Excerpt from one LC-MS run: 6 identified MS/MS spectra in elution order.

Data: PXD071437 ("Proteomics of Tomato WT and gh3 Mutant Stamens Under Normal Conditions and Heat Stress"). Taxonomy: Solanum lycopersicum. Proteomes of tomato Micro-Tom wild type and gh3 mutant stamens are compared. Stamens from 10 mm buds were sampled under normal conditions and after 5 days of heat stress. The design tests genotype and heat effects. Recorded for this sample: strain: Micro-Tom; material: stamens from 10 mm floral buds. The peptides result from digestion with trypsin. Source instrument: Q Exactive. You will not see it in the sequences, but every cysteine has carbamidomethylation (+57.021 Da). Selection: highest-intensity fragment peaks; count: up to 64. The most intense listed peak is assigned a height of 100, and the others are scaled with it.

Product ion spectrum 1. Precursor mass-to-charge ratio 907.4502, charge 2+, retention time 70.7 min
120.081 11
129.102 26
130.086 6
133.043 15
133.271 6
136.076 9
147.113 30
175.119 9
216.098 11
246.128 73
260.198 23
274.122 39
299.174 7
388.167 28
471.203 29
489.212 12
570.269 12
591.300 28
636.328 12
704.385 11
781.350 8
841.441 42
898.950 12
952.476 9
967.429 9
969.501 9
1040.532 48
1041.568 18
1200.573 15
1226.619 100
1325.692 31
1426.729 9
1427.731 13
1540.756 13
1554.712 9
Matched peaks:
  147.113 y(1) +K
  260.198 y(2) +I
  591.300 y(5) +SED
  704.385 y(6) +L
  841.441 y(7) +H
  969.501 y(8) +Q
  1040.532 y(9) +A
  1226.619 y(10) +W
  1325.692 y(11) +V
  1426.729 y(12) +T
  1540.756 y(13) +N
  274.122 b(2) +CL
  388.167 b(3) +N
  489.212 b(4) +T
  1554.712 b(13)
  129.102 y(1)-H2O
  130.086 y(1)-NH3
  952.476 y(8)-NH3
  471.203 b(4)-H2O
  570.269 b(5)-H2O
  133.043 a(1)
  246.128 a(2)
  898.950 precursor-NH3++
  216.098 NT internal
  1427.731 y(12) M+1
Putative peptide: CLNTVWAQHLSEDIK
Confidence in the match: confident, 99%
Other candidates: none in contention
Modifications: only the fixed ones
Share of listed intensity explained: 86%

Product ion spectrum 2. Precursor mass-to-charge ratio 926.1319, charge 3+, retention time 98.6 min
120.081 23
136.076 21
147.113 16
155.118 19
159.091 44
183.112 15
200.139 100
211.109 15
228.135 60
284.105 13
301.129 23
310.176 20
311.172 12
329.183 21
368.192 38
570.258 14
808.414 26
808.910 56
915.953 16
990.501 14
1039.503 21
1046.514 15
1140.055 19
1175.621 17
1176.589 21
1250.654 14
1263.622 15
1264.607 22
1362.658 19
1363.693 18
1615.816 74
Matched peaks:
  147.113 y(1) +K
  310.176 y(2) +Y
  570.258 y(4) +EM
  1039.503 y(8)
  1176.589 y(9) +H
  1263.622 y(10) +S
  1362.658 y(11) +V
  1615.816 y(14) +PGV
  808.414 y(14)++
  915.953 y(16)++ +TN
  1046.514 y(18)++ +NF
  228.135 b(2) +NL
  329.183 b(3) +T
  211.109 b(2)-NH3
  311.172 b(3)-H2O
  368.192 b(4)-H2O
  200.139 a(2)
  301.129 WN internal
  120.081 F immonium
  136.076 Y immonium
  159.091 W immonium
Putative peptide: NLTGIWNFTNPGVVSHNEILEMYK
Confidence in the match: confident, 99%
Other candidates: none in contention
Modifications: none
Share of listed intensity explained: 75%

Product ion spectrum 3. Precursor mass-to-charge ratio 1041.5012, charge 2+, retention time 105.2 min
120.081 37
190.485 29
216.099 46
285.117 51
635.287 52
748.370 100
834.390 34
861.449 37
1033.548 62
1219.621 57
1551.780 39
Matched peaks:
  635.287 y(5)
  748.370 y(6) +I
  861.449 y(7) +L
  1033.548 y(9) +TA
  1219.621 y(10) +W
  1551.780 y(13) +FNA
  216.099 b(2) +TN
  285.117 b(3)-H2O
  120.081 F immonium
Putative peptide: TNSLDFNAWTALIEETEK
Confidence in the match: probable, 90%
Other candidates: none in contention
Modifications: none
Share of listed intensity explained: 89%

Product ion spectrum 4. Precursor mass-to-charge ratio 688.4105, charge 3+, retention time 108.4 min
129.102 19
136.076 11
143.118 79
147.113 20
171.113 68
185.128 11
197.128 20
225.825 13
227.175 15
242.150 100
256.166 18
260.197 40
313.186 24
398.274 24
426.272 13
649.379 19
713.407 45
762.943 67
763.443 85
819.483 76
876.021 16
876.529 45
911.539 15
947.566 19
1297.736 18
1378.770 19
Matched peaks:
  147.113 y(1) +K
  260.197 y(2) +L
  1297.736 y(12)
  649.379 y(12)++
  713.407 y(13)++ +Q
  762.943 y(14)++ +V
  819.483 y(15)++ +L
  876.021 y(16)++ +L
  911.539 y(17)++ +A
  171.113 b(2) +GL
  242.150 b(3) +A
  313.186 b(4) +A
  426.272 b(5) +L
  129.102 y(1)-H2O
  143.118 a(2)
  398.274 a(5)
  185.128 LA internal
  197.128 PV internal
  227.175 LL internal
  256.166 LAA internal
  763.443 y(14)++ M+1
Putative peptide: GLAALLVQGLSGRPVEEILK
Confidence in the match: probable, 90%
Other candidates: none in contention
Modifications: none
Share of listed intensity explained: 88%

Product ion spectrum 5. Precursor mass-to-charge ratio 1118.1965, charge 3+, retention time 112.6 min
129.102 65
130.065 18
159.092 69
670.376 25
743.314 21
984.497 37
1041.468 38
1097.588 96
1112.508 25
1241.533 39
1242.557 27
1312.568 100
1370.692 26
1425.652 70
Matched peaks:
  1241.533 y(10)
  1312.568 y(11) +A
  1425.652 y(12) +L
  670.376 b(6)
  984.497 b(9) +DQA
  1097.588 b(10) +I
  1370.692 b(12) +SW
  129.102 y(1)-H2O
  159.092 W immonium
Putative peptide: KIEDAIDQAISWLDSNQLAEADEFEDKMK
Confidence in the match: probable, 90%
Other candidates: none in contention
Modifications: none
Share of listed intensity explained: 80%

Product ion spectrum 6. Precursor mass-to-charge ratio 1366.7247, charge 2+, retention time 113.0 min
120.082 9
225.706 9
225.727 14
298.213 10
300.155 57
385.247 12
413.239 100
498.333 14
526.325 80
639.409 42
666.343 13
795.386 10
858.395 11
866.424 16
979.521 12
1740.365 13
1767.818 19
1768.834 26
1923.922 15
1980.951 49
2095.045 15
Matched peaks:
  666.343 y(6)
  795.386 y(7) +E
  866.424 y(8) +A
  979.521 y(9) +L
  1767.818 y(17)
  1923.922 y(19) +GV
  1980.951 y(20) +G
  300.155 b(3) +LDA
  413.239 b(4) +L
  526.325 b(5) +I
  639.409 b(6) +I
  385.247 a(4)
  298.213 ALI internal
  120.082 F immonium
  1768.834 y(17) M+1
Putative peptide: LDALIIIGGVTSNTDAAQLAETFAEAK
Confidence in the match: probable, 90%
Other candidates: none in contention
Modifications: none
Share of listed intensity explained: 86%